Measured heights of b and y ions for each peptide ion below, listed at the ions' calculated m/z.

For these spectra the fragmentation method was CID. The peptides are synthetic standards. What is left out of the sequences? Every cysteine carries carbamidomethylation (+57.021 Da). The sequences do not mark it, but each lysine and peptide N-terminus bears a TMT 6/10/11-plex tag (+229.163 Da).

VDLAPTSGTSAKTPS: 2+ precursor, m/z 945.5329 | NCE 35
329.2386 80 b1
444.2656 849 b2
557.3496 500 b3
628.3867 809 b4
631.8431 10 y11^2
661.4082 80 y4
725.4395 20 b5
732.4453 60 y5
781.4172 20 y14^2
793.9614 739 b12^2
819.4774 70 y6
826.4872 50 b6
844.4852 999 b13^2
893.0115 60 b14^2
913.5192 140 b7
920.5250 40 y7
970.5406 20 b8
977.5465 90 y8
1064.5785 80 y9
1071.5884 70 b9
1158.6204 40 b10
1165.6262 40 y10
1229.6575 50 b11
1262.6790 819 y11
1333.7161 180 y12
1446.8002 160 y13
1561.8270 80 y14

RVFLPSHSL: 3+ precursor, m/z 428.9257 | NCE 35
132.1019 54 y1
219.1339 270 y2
316.7077 54 b3^2
356.1928 783 y3
373.2498 54 b4^2
400.7187 54 y7^2
465.2921 405 b6^2
533.8216 999 b7^2
540.2776 54 y5
577.3376 513 b8^2

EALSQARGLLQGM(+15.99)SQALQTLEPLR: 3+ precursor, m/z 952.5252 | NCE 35
385.2558 500 y3
908.4828 250 b15^2
1236.1599 999 b21^2
1249.1814 250 y23^2

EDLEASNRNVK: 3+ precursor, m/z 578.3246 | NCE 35
188.6415 11 y1^2
359.2128 76 b1
373.2477 22 y4^2
376.2757 358 y1
430.2692 43 y5^2
473.7852 43 y6^2
474.2397 521 b2
475.3441 239 y2
509.3038 706 y7^2
572.7935 11 b8^2
587.3238 119 b3
589.3871 185 y3
630.3671 999 y9^2
679.3491 109 b10^2
687.8806 326 y10^2
716.3664 532 b4
745.4882 11 y4
787.4035 326 b5
859.5311 11 y5
874.4355 54 b6
988.4785 33 b7
1017.6003 11 y7

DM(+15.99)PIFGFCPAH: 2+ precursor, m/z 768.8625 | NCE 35
227.1139 30 y2
324.1666 569 y3
344.6472 10 y6^2
345.1971 200 b1
484.1973 190 y4
492.2325 130 b2
589.2853 20 b3
596.7675 20 y10^2
631.2657 70 y5
688.2872 270 y6
702.3694 350 b4
835.3556 240 y7
849.4378 330 b5
906.4592 210 b6
948.4396 40 y8
1045.4924 180 y9
1053.5277 450 b7
1192.5278 90 y10
1213.5583 999 b8
1381.6482 789 b10

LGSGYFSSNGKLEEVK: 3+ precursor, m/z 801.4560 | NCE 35
343.2543 158 b1
376.2757 394 y1
400.2757 79 b2
475.3441 315 y2
487.3078 105 b3
544.3292 79 b4
602.3893 79 y6^2
604.3867 289 y3
630.9000 263 y7^2
687.9215 158 y8^2
707.3926 210 b5
731.4375 237 y9^2
733.4293 289 y4
774.9535 263 y10^2
778.9273 683 b11^2
835.4693 315 b12^2
846.5134 315 y5
848.4877 263 y11^2
854.4610 158 b6
899.9906 605 b13^2
930.0194 53 y12^2
941.4930 158 b7
958.5301 237 y13^2
964.5119 894 b14^2
1002.0461 237 y14^2
1014.0461 421 b15^2
1028.5250 79 b8
1030.5569 999 y15^2
1142.5680 131 b9
1199.5895 53 b10
1260.7927 53 y7
1374.8357 53 y8

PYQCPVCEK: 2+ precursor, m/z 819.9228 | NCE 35
376.2757 250 y1
490.2863 260 b2
505.3183 120 y2
575.2833 10 y7^2
618.3448 509 b3
665.3490 370 y3
764.4174 70 y4
778.3755 559 b4
861.4702 999 y5
875.4283 30 b5
974.4967 200 b6
1021.5008 559 y6
1134.5273 120 b7
1149.5593 170 y7
1263.5699 280 b8
1312.6227 100 y8

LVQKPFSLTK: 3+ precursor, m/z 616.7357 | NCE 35
188.6415 16 y1^2
343.2543 222 b1
376.2757 127 y1
442.3227 190 b2
464.3232 999 b4^2
477.3234 222 y2
512.8496 32 b5^2
570.3813 174 b3
586.3838 270 b6^2
590.4075 143 y3
629.8998 206 b7^2
639.9129 254 y7^2
677.4395 254 y4
686.4418 206 b8^2
703.9422 333 y8^2
736.9657 159 b9^2
753.4764 777 y9^2
824.5079 95 y5
921.5607 682 y6
927.6392 48 b4

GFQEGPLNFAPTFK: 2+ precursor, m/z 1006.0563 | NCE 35
376.2757 160 y1
434.2601 80 b2
523.3442 140 y2
562.3187 190 b3
624.3918 40 y3
691.3613 380 b4
721.4446 999 y4
748.3827 220 b5
792.4817 330 y5
845.4355 30 b6
939.5501 220 y6
958.5195 170 b7
1053.5930 160 y7
1072.5625 260 b8
1166.6771 20 y8
1219.6309 310 b9
1263.7299 170 y9
1290.6680 629 b10
1320.7513 320 y10
1449.7939 70 y11
1488.7684 30 b12
1577.8525 20 y12
1635.8369 60 b13

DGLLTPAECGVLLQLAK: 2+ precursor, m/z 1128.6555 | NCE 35
345.1971 90 b1
376.2757 90 y1
402.2186 130 b2
447.3128 90 y2
515.3027 370 b3
560.3969 120 y3
628.3867 430 b4
688.4555 150 y4
729.4344 549 b5
764.4420 20 y12^2
801.5396 160 y5
814.9658 10 y13^2
826.4872 10 b6
871.5078 30 y14^2
897.5243 80 b7
914.6236 190 y6
928.0499 20 y15^2
1013.6920 40 y7
1026.5669 160 b8
1070.7135 140 y8
1186.5975 210 b9
1230.7441 200 y9
1243.6190 70 b10
1342.6874 160 b11
1359.7867 90 y10
1430.8239 50 y11
1455.7715 120 b12
1527.8766 999 y12
1568.8556 100 b13
1628.9243 250 y13
1696.9142 80 b14
1742.0083 80 y14
1809.9982 50 b15
1855.0924 10 y15
1881.0353 50 b16
1912.1139 80 y16

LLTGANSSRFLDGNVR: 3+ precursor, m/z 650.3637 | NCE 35
343.2543 80 b1
410.7192 10 y7^2
445.2518 789 y4
456.3383 70 b2
488.7698 30 y8^2
532.2858 30 y9^2
557.3860 60 b3
560.2787 80 y5
565.3300 100 b9^2
575.8018 20 y10^2
614.4075 70 b4
632.8233 40 y11^2
638.8642 110 b10^2
673.3628 70 y6
685.4446 60 b5
695.4062 60 b11^2
696.8525 30 y13^2
747.3764 90 y14^2
752.9197 999 b12^2
781.4304 60 b13^2
799.4875 50 b6
803.9185 110 y15^2
820.4312 110 y7
838.4519 360 b14^2
886.5195 40 b7
887.9861 140 b15^2
973.5516 20 b8

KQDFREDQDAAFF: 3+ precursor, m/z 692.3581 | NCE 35
313.1547 117 y2
358.2470 12 b2^2
415.7604 212 b3^2
567.3452 24 b5^2
570.2559 24 y5
587.4281 24 b1
631.8665 71 b6^2
680.7938 24 y11^2
698.3144 12 y6
753.4092 35 b8^2
810.9227 176 b9^2
830.5136 188 b3
846.4413 223 b10^2
881.9598 999 b11^2
942.3840 12 y8
955.4941 505 b12^2
1245.5535 59 y10

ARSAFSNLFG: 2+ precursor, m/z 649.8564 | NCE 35
223.1077 30 y2
381.7266 10 b5^2
425.2426 10 b6^2
457.3084 20 b2
482.2641 579 b7^2
538.8062 999 b8^2
544.3405 20 b3
612.3403 789 b9^2
615.3776 20 b4
755.3723 10 y7
762.4460 30 b5
849.4780 20 b6
963.5209 130 b7
1076.6050 140 b8

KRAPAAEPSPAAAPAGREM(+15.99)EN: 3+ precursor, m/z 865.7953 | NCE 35
527.3503 25 b6^2
591.8716 150 b7^2
683.9140 37 b9^2
767.9589 37 b11^2
803.4775 50 b12^2
807.3649 25 y16^2
814.5663 25 b3
822.3411 37 y7
838.9960 999 b13^2
919.3938 37 y8
1182.7360 25 b7
1413.6427 25 y14